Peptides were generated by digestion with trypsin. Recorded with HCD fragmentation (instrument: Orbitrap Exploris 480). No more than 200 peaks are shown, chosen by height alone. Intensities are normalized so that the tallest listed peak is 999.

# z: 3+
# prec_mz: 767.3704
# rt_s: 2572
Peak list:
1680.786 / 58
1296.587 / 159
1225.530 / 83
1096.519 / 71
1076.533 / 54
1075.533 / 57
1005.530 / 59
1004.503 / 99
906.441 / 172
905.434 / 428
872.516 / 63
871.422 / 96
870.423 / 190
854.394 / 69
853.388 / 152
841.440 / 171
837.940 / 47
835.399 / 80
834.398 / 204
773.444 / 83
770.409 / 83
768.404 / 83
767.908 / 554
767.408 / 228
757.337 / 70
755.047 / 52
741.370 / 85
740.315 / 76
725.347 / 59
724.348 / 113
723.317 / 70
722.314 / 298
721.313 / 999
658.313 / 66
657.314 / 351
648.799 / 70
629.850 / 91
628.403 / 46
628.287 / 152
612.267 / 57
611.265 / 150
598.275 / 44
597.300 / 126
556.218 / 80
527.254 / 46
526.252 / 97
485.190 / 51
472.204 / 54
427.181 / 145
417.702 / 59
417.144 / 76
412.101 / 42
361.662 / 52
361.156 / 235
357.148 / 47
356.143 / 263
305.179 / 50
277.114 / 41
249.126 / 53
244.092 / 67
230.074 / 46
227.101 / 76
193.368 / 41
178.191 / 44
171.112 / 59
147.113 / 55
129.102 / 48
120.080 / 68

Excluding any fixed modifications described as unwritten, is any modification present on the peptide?
Yes, it bears oxidation on M17.

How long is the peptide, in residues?
Number of residues: 22.

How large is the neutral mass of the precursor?
2299.089 Da, which is the difference m/z − 1.00728 multiplied by 3.

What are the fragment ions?
y1-H2O = 129.102 | y1 = 147.113 | int. AV = 171.112 | int. EP = 227.101 | int. DN = 230.074 | int. NE = 244.092 | y3 = 305.179 | int. EPE = 356.143 | int. EPE 13C = 357.148 | y7 2+ = 361.156 | y7 2+ 13C = 361.662 | int. PM(ox)GD = 417.144 | y8 2+ = 417.702 | int. PEEA = 427.181 | b4 = 472.204 | b6-NH3 = 611.265 | b6-NH3 13C = 612.267 | b6 = 628.287 | y7-CH4SO = 657.314 | y7-CH4SO 13C = 658.313 | y7 = 721.313 | y7 13C = 722.314 | y7 13C2 = 723.317 | b7-NH3 = 724.348 | b7-NH3 13C = 725.347 | b7 = 741.370 | y8 = 834.398 | y8 13C = 835.399 | y9-CH4SO = 841.440 | b8-NH3 = 853.388 | b8-NH3 13C = 854.394 | b8 = 870.423 | b8 13C = 871.422 | y9 = 905.434 | y9 13C = 906.441 | y10 = 1004.503 | y11 = 1075.533 | y11 13C = 1076.533 | b10 = 1096.519 | b11 = 1225.530 | b12 = 1296.587

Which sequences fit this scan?
IDNEGVIEPEEAVALPM(ox)GDSAK
Estimated confidence: confident